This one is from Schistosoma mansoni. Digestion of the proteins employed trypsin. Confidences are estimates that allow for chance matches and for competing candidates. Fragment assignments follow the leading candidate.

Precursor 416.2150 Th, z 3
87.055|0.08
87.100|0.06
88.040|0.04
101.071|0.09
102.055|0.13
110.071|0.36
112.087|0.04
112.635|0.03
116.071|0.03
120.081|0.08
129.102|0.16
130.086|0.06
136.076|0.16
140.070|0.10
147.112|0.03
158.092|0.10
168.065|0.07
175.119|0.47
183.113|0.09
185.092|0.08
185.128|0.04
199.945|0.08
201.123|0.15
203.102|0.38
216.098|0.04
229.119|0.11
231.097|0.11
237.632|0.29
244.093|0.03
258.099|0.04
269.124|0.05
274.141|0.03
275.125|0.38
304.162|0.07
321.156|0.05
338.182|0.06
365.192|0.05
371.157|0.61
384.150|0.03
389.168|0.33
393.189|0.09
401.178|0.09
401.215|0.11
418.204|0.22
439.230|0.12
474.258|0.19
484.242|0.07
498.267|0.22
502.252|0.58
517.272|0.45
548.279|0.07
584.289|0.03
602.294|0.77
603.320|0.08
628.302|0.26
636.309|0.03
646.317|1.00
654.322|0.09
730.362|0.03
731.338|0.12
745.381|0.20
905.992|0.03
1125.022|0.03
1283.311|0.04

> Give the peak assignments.
| m/z | ion |
|---|---|
| 646.317 | y5 |
| 371.157 | b3-H2O |
| 502.252 | b4 |
| 175.119 | y1 |
| 517.272 | y4 |
| 275.125 | b2 |
| 110.071 | Imm-H |
| 389.168 | b3 |
| 628.302 | y5-H2O |
| 418.204 | y3 |
| 745.381 | y6 |
| 474.258 | a4 |
| 201.123 | internal VE-CO |
| 102.055 | Imm-E |
| 229.119 | internal VE |
| 158.092 | y1-NH3 |
| 401.178 | y3-NH3 |
| 87.055 | Imm-N |
| 304.162 | y2 |
| 484.242 | b4-H2O |
| 365.192 | internal HNI |
| 112.087 | Imm-R-NH3 |
| 216.098 | internal NE-CO |
| 244.093 | internal NE |
| 584.289 | b5-NH3 |
| 730.362 | b6 |

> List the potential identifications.
HHNIVEVNER [0.99]

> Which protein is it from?
Serine/arginine repetitive matrix protein 2 (A0A5K4F856), residues 365 to 374 (shared; other genes: 1).